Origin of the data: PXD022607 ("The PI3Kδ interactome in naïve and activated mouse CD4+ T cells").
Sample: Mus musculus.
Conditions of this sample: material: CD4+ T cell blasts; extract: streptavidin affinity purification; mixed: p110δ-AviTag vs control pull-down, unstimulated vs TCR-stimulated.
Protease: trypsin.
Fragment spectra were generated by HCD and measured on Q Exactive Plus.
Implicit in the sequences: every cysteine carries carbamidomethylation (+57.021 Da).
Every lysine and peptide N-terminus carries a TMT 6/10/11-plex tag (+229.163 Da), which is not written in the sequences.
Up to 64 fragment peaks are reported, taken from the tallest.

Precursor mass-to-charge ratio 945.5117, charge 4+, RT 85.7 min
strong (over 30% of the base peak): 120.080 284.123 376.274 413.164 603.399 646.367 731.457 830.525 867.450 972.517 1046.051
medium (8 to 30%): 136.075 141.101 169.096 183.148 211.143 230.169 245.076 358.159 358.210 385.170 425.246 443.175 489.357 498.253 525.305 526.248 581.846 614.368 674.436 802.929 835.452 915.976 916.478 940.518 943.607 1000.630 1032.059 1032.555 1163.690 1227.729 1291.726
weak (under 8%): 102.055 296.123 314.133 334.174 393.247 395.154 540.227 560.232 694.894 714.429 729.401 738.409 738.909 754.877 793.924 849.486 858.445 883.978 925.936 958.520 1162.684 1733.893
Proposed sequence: KM[+15.9949]DVTIEPSEEPLFPADELYGIVGANLK 99%
Monoisotopic mass: 3778.0359 Da | Cleavages seen: 20 of 27 | Source protein: Methylcrotonoyl-CoA carboxylase beta chain, mitochondrial (Mccc2, Q3ULD5) | Protein's organism: Mus musculus | Precursor neutral mass: 3778.018 Da | Order not fixed by the main ion series: K1-D3, V4-T5, P15-L19
Annotated peaks:
- y1, 376.274
- y2, 489.357
- y3, 603.399
- y4, 674.436
- y5, 731.457
- y6, 830.525
- y7, 943.607
- y8, 1000.630
- y9, 1163.690
- b3, 849.486
- b3^2, 425.246
- b5^2, 525.305
- b6, 1162.684
- b6^2, 581.846
- b7, 1291.726
- b7^2, 646.367
- b8^2, 694.894
- b9^2, 738.409
- b10^2, 802.929
- b11, 1733.893
- b11^2, 867.450
- b12^2, 915.976
- b13^2, 972.517
- b14^2, 1046.051
- y5-NH3, 714.429
- b7-CH4SO, 1227.729
- b9-H2O^2, 729.401
- b10-H2O^2, 793.924
- b11-H2O^2, 858.445
- int PA-CO, 141.101
- int PA, 169.096
- int PL-CO, 183.148
- int PL, 211.143
- int DE, 245.076
- int PAD, 284.123
- int EPS-H2O, 296.123
- int EPS, 314.133
- int LYG, 334.174
- int DEL, 358.159
- int PLF, 358.210
- int PADE, 413.164
- int EPSE, 443.175
- int PADEL, 526.248
- int PSEEP, 540.227
- imm E, 102.055
- imm F, 120.080
- imm Y, 136.075
- tag ion, 230.169
- b9^2 isotope, 738.909
- b12^2 isotope, 916.478